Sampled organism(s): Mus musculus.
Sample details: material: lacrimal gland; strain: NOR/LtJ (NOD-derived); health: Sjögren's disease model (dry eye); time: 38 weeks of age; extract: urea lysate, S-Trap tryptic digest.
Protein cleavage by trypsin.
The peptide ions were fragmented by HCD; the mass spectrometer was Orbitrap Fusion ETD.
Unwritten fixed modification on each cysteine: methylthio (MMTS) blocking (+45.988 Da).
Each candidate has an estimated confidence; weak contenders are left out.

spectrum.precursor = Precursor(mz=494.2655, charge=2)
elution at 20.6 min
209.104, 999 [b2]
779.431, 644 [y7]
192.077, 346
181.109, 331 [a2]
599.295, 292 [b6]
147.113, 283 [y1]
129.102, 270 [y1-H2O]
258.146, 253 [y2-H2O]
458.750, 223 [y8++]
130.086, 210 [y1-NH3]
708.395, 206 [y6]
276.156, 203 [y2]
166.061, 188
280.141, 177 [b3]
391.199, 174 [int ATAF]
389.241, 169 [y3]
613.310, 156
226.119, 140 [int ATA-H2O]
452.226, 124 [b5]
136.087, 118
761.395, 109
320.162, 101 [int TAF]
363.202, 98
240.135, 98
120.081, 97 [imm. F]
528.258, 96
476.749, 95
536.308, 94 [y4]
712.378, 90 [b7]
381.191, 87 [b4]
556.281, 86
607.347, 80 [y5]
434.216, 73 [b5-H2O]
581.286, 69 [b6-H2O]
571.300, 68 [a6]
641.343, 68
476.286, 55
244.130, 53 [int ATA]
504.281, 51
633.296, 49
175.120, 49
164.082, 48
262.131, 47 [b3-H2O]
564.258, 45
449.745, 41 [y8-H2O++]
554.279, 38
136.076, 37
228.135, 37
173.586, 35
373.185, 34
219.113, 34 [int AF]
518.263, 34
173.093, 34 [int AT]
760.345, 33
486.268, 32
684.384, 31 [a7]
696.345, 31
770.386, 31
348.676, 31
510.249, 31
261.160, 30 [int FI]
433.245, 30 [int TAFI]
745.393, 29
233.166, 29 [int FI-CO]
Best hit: AHATAFIEK
Certainty: 99%
Modified residues: none
Formula: C45H70N12O13
Mass error: -2.1 ppm
Explained intensity: 73%
Bonds covered: 8 of 8
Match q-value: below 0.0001
Precursor neutral mass: 986.516 Da